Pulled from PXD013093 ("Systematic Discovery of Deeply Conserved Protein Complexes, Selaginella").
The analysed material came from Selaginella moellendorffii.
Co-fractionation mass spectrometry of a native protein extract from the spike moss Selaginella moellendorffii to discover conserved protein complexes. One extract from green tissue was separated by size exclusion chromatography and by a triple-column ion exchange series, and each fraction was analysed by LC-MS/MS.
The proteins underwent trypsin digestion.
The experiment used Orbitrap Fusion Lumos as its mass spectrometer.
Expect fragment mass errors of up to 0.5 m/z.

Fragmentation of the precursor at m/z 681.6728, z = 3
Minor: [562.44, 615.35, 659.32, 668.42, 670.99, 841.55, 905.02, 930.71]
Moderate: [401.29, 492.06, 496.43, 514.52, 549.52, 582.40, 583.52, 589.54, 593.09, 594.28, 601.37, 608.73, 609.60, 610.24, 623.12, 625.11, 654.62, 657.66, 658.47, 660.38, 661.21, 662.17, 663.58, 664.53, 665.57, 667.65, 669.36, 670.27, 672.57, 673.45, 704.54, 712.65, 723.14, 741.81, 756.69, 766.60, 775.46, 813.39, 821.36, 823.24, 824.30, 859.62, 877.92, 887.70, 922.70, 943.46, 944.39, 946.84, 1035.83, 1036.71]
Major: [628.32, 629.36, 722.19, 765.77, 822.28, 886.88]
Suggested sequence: GTIELSEESDPELFHLAR (very strong)
Monoisotopic mass: 2041.9956 Da
Mass error: +0.5 ppm
Matched intensity: 40%
Measured neutral mass: 2041.997 Da
Labelled peaks: 401.29 -> b4, 492.06 -> y8^2, 496.43 -> y4, 549.52 -> y9^2, 593.09 -> y10^2, 601.37 -> b6, 657.66 -> y11^2, 722.19 -> y12^2, 765.77 -> y13^2, 822.28 -> y14^2, 886.88 -> y15^2, 943.46 -> y16^2